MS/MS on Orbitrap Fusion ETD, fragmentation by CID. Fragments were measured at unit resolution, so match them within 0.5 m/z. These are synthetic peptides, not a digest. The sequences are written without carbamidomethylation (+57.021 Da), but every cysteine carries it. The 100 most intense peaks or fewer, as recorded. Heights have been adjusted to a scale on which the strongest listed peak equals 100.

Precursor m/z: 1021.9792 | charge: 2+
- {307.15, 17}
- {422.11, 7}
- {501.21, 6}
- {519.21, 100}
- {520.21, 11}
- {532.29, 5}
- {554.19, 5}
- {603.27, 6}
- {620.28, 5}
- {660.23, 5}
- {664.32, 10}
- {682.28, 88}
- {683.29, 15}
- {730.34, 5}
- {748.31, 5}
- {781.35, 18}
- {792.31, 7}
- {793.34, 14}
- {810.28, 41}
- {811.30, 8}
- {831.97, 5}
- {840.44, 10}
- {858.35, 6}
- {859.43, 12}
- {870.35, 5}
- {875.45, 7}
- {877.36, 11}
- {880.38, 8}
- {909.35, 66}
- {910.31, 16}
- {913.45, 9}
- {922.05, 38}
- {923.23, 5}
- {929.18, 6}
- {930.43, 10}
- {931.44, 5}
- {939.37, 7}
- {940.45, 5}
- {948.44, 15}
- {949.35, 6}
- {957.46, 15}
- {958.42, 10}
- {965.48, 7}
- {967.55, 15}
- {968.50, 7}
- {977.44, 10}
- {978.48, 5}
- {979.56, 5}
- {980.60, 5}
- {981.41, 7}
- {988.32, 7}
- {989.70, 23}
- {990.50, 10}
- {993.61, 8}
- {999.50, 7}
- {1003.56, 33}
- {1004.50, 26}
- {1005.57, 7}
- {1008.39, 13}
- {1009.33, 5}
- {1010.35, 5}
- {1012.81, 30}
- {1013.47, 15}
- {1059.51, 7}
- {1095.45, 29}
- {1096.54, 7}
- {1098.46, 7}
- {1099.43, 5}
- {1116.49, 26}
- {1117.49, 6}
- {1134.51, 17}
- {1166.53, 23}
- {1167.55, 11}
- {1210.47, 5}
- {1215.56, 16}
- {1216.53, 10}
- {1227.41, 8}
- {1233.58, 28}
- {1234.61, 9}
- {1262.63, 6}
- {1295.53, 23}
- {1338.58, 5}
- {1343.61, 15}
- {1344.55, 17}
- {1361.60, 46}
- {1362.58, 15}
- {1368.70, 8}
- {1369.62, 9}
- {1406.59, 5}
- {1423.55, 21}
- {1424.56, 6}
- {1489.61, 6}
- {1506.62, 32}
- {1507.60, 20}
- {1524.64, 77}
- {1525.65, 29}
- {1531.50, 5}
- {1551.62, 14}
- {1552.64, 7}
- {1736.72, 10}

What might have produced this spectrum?
- SLYGAQQEASVVQYPDCK 99%

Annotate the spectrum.
307.15 → y2
422.11 → y3
501.21 → y4-H2O
519.21 → y4
520.21 → y4 isotope
603.27 → b6-NH3
620.28 → b6
682.28 → y5
683.29 → y5 isotope
730.34 → b7-H2O
748.31 → b7
792.31 → y6-H2O
793.34 → y6-NH3
810.28 → y6
811.30 → y6 isotope
840.44 → y15++
859.43 → b8-H2O
877.36 → b8
909.35 → y7
910.31 → y7 isotope
922.05 → y16++
930.43 → b9-H2O
948.44 → b9
949.35 → b9 isotope
1008.39 → y8
1009.33 → y8 isotope
1012.81 → precursor-H2O++
1095.45 → y9
1096.54 → y9 isotope
1116.49 → b11-H2O
1134.51 → b11
1166.53 → y10
1167.55 → y10 isotope
1215.56 → b12-H2O
1233.58 → b12
1234.61 → b12 isotope
1295.53 → y11
1343.61 → b13-H2O
1344.55 → b13-NH3
1361.60 → b13
1362.58 → b13 isotope
1406.59 → y12-NH3
1423.55 → y12
1424.56 → y12 isotope
1506.62 → b14-H2O
1507.60 → b14-H2O isotope
1524.64 → b14
1525.65 → b14 isotope
1551.62 → y13
1552.64 → y13 isotope
1736.72 → b16